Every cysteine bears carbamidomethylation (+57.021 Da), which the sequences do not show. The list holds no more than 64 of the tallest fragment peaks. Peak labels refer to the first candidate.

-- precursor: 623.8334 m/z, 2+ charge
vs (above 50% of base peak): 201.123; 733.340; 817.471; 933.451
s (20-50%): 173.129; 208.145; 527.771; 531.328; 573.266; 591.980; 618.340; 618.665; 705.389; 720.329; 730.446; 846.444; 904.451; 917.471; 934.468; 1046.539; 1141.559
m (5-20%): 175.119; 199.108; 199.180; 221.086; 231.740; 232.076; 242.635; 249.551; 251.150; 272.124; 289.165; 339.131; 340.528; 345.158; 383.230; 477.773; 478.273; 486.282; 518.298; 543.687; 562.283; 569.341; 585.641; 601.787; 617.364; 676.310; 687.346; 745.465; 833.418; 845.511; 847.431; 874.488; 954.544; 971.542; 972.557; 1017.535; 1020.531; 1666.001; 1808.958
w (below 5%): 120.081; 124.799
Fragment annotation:
175.119 y1 +R
289.165 y2 +N
562.283 y4 +CI
676.310 y5 +N
733.340 y6 +G
933.451 y8 +SL
1046.539 y9 +L
201.123 b2 +SL
383.230 b4-H2O
173.129 a2
Candidate sequences: {"SLLSLGNCINR": "99%"}
Theoretical neutral mass: 1245.6500 Da
Error: +1.8 ppm
Share of listed intensity explained: 29%
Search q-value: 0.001
Source protein: Kinesin-like protein KIF18A isoform X1 (LOC113495263, A0A7E5VN02)
Location: 305-315

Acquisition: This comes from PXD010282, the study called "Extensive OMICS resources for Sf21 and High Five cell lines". Organisms in this study: Spodoptera frugiperda and Trichoplusia ni. Experimental condition: strain: High Five; material: cells; extract: tryptic peptides, high pH reversed-phase prefractionated; method: MaxQuant Andromeda peak list, HCD FTMS. Enzyme used for proteolysis: trypsin. Note that fragments of known charge are reported as if singly charged.